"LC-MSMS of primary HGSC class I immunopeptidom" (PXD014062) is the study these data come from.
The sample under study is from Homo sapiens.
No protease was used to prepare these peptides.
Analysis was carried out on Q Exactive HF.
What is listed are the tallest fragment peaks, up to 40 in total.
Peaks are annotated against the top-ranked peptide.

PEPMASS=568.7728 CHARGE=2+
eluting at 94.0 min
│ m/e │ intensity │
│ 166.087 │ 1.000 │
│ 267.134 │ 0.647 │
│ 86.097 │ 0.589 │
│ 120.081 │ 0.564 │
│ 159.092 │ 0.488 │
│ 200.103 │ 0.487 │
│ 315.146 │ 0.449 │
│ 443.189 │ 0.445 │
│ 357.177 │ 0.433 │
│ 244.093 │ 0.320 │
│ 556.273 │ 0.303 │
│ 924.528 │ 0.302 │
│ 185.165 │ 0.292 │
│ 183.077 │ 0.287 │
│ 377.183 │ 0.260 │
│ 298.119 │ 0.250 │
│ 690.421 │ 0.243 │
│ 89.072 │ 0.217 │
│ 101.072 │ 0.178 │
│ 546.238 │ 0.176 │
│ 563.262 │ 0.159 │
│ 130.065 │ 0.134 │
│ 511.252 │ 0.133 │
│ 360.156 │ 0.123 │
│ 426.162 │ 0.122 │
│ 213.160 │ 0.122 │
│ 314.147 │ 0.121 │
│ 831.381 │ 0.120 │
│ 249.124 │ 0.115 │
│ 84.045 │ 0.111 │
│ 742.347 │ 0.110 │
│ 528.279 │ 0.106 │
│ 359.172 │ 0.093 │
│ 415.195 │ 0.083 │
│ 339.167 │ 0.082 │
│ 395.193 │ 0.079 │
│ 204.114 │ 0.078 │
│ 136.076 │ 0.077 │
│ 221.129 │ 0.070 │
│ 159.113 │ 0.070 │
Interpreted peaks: 166.09 y(1) | 267.13 y(2) | 395.19 y(3) | 200.10 b(2) | 314.15 b(3) | 443.19 b(4) | 556.27 b(5) | 742.35 b(6) | 249.12 y(2)-H2O | 377.18 y(3)-H2O | 563.26 y(4)-H2O | 183.08 b(2)-NH3 | 426.16 b(4)-NH3 | 415.20 a(4) | 528.28 a(5) | 244.09 internal NE | 315.15 internal WQ | 339.17 internal NEI-H2O | 357.18 internal NEI | 84.05 imm(E-H2O) | 86.10 imm(L/I) | 101.07 imm(Q) | 120.08 imm(F) | 159.09 imm(W)
Leading candidate: AQNEIWQTF (prob. 99%)
Modified residues: none; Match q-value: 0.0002; Protein: V-type proton ATPase 116 kDa subunit a 3 (TCIRG1, Q13488); Protein positions: 432-440; Order not shown by the fragments: A1-Q2